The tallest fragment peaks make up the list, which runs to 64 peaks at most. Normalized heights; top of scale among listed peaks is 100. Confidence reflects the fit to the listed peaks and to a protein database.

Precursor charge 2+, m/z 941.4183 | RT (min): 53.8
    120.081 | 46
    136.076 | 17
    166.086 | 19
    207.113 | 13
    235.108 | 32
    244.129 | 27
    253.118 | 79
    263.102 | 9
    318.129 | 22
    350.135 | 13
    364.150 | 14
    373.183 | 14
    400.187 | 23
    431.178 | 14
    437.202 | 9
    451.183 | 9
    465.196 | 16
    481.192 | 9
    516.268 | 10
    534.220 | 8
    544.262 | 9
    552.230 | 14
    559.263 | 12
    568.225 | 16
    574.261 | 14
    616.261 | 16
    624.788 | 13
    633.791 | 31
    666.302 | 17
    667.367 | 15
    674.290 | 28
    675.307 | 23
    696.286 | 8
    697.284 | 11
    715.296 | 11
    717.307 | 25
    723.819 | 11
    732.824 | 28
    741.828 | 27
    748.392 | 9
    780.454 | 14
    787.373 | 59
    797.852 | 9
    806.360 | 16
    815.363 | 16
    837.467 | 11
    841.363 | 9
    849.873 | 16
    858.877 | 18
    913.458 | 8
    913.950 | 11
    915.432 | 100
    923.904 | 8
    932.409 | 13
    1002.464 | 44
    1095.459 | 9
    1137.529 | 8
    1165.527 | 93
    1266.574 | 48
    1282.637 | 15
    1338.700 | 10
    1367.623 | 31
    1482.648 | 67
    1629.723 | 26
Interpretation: DTRWDIQSYTTDFSF
Est. probability: 99%
Also possible: none
PTMs: none | Molecular formula: C85H116N20O29 | Calculated monoisotopic mass: 1880.8217 Da | Cleavages seen: 12 of 14 | Observed mass: 1880.822 Da | Order not shown by the fragments: D1-R3
Peak labels: 166.086 -> y1; 253.118 -> y2; 400.187 -> y3; 616.261 -> y5; 717.307 -> y6; 1095.459 -> y9; 373.183 -> b3; 559.263 -> b4; 674.290 -> b5; 787.373 -> b6; 915.432 -> b7; 1002.464 -> b8; 1165.527 -> b9; 1266.574 -> b10; 633.791 -> b10++; 1367.623 -> b11; 1482.648 -> b12; 741.828 -> b12++; 1629.723 -> b13; 815.363 -> b13++; 858.877 -> b14++; 235.108 -> y2-H2O; 574.261 -> b9-H2O++; 624.788 -> b10-H2O++; 675.307 -> b11-H2O++; 732.824 -> b12-H2O++; 806.360 -> b13-H2O++; 849.873 -> b14-H2O++; 1137.529 -> a9; 932.409 -> parent-H2O++; 263.102 -> int(DF); 318.129 -> int(TTD); 350.135 -> int(DFS); 364.150 -> int(TDF); 451.183 -> int(TDFS); 465.196 -> int(TTDF); 481.192 -> int(YTTD); 120.081 -> immonium F; 136.076 -> immonium Y

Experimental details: Fragmented by HCD. Sample: chemically synthesised peptides.